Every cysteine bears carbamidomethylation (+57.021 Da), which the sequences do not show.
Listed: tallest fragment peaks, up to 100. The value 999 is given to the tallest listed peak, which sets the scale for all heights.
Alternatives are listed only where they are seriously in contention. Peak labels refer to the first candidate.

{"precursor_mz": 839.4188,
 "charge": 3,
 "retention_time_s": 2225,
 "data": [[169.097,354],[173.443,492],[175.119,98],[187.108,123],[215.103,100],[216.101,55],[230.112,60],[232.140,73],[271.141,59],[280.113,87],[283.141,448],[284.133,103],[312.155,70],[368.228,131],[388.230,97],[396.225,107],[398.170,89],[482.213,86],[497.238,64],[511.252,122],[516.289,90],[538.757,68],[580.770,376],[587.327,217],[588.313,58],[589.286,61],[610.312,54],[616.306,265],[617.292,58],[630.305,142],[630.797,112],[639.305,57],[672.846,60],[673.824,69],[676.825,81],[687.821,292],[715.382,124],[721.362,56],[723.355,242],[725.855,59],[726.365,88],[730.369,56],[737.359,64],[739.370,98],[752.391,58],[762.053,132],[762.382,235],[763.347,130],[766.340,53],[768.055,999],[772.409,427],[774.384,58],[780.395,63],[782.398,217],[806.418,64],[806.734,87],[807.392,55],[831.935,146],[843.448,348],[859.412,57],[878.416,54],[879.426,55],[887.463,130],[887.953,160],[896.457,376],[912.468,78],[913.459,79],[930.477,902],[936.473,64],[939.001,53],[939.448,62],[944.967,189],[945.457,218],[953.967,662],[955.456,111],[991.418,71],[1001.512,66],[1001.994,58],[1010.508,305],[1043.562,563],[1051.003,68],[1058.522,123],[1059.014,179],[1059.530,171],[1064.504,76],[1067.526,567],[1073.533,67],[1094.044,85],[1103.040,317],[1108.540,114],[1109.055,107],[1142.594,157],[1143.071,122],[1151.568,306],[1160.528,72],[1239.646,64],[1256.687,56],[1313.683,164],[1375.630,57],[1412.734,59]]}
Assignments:
ion	m/z
y1 +R	175.119
y2 +G	232.140
y4 +GV	388.230
y5 +Q	516.289
y6 +A	587.327
y7 +Q	715.382
y8 +G	772.409
y9 +A	843.448
y10 +S	930.477
y11 +L	1043.562
y13 +NV	1256.687
y14 +G	1313.683
y15 +V	1412.734
y18++ +E[+37.9469]VI	896.457
y19++ +D	953.967
y20++ +I	1010.508
y21++ +N	1067.526
y22++ +A	1103.040
y23++ +P	1151.568
y23+++	768.055
b2 +VD	215.103
b3 +P	312.155
b5 +AN	497.238
b6 +I	610.312
b9 +DE[+37.9469]V	991.418
y10-H2O	912.468
y10-NH3	913.459
y13-NH3	1239.646
y18-H2O++	887.463
y18-NH3++	887.953
y19-H2O++	944.967
y19-NH3++	945.457
y20-H2O++	1001.512
y20-NH3++	1001.994
y21-H2O++	1058.522
y21-NH3++	1059.014
y22-H2O++	1094.044
y23-H2O++	1142.594
y23-NH3++	1143.071
a2	187.108
internal-PA	169.097
internal-VGN	271.141
internal-PAN	283.141
internal-PANI	396.225
internal-DPAN	398.170
internal-PANID	511.252
Peptide matches: {"VDPANIDEVIVGNVLSAGQAQGVGR + a calcium ion in place of two protons (+37.947 Da) (site open)": "90%"}
Precursor neutral mass: 2515.235 Da

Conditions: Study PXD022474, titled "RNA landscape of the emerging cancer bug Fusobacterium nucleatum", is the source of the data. Taxonomy: Fusobacterium nucleatum subsp. nucleatum ATCC 23726. Sample details: strain: ATCC 23726. Digestion protease: trypsin. Peptides were fragmented with HCD and the spectra were recorded on Orbitrap Fusion.